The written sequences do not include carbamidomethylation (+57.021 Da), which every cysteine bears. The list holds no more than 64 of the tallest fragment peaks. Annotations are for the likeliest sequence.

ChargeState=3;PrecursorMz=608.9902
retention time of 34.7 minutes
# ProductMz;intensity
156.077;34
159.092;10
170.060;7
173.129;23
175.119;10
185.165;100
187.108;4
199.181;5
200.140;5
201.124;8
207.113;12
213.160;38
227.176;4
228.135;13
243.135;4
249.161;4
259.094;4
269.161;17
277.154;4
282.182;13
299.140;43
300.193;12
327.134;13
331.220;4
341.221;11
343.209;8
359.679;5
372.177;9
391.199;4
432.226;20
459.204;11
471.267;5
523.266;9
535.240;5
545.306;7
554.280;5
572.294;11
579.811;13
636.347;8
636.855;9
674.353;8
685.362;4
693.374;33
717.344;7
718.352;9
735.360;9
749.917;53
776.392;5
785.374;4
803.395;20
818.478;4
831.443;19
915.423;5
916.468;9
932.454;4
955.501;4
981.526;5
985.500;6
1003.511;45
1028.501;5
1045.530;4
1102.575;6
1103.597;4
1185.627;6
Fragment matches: 175.119 y1; 331.220 y2; 718.352 y5; 359.679 y5(2+); 932.454 y7; 1045.530 y8; 523.266 y8(2+); 579.811 y9(2+); 636.347 y10(2+); 693.374 y11(2+); 749.917 y12(2+); 831.443 y13(2+); 327.134 b2; 915.423 y7-NH3; 1028.501 y8-NH3; 299.140 a2; 341.221 INL internal; 391.199 YIN internal
Ranking:
- YYINLIIVDEEERR | 0.99
Molecular formula: C82H129N21O26
Monoisotopic mass: 1823.9418 Da
Mass error: +3.8 ppm
Share of listed intensity explained: 31%
Bonds covered: 10 of 13
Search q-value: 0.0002
Order not shown by the fragments: V8-D9

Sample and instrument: Conditions of this sample: organism: Plasmodium falciparum; strain: NF54; extract: streptavidin pull-down of biotinylated proteins; method: nanoLC-MS/MS Orbitrap Exploris 480 DDA positive mode. Cleavage enzyme: trypsin. Fragmentation used: HCD.